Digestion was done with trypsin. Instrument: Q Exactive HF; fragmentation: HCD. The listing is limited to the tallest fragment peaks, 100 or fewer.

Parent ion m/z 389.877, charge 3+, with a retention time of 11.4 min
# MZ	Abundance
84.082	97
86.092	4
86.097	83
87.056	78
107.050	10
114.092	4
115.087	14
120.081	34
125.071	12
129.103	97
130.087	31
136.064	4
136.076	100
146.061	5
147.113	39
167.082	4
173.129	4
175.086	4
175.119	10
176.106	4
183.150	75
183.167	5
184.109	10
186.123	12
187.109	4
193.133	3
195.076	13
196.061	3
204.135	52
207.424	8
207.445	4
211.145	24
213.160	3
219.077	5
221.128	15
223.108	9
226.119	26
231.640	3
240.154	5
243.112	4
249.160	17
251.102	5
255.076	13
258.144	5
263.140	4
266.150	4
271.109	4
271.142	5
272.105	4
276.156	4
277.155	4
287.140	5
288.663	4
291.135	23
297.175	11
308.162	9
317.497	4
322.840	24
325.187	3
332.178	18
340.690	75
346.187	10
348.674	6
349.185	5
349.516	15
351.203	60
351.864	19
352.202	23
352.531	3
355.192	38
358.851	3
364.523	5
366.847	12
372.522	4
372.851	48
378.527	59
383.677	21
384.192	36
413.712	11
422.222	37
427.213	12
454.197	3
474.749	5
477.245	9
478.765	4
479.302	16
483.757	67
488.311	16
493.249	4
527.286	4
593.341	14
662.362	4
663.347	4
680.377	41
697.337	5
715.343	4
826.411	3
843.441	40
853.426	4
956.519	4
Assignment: NPIYSNKFGK
Confidence: 0.99
Mods: none
Elemental formula: C54H82N14O15
Monoisotopic mass: 1166.6084 Da
Cleavages seen: 9 of 9
Observed mass: 1166.609 Da
Residues the ladder does not order: none
Annotated peaks: 84.082 = Imm-K-NH3 | 86.097 = Imm-L/I | 87.056 = a1 | 120.081 = Imm-F | 129.103 = y1-H2O | 130.087 = y1-NH3 | 136.076 = Imm-Y | 147.113 = y1 | 176.106 = y3(2+) | 183.150 = int PI-CO | 184.109 = a2 | 186.123 = y2-H2O | 187.109 = y2-NH3 | 195.076 = b2-NH3 | 204.135 = y2 | 211.145 = int PI | 223.108 = int YS-CO | 231.640 = y4-NH3(2+) | 240.154 = y4(2+) | 249.160 = int IY-CO | 251.102 = int YS | 277.155 = int IY | 288.663 = y5-NH3(2+) | 297.175 = y5(2+) | 308.162 = b3-NH3 | 325.187 = b3 | 332.178 = y6-NH3(2+) | 340.690 = y6(2+) | 351.203 = y3 | 351.864 = y9(3+) | 413.712 = y7-NH3(2+) | 422.222 = y7(2+) | 477.245 = int SNKF | 478.765 = y8(2+) | 479.302 = y4 | 527.286 = y9(2+) | 593.341 = y5 | 662.362 = y6-H2O | 663.347 = y6-NH3 | 680.377 = y6 | 826.411 = y7-NH3 | 843.441 = y7 | 956.519 = y8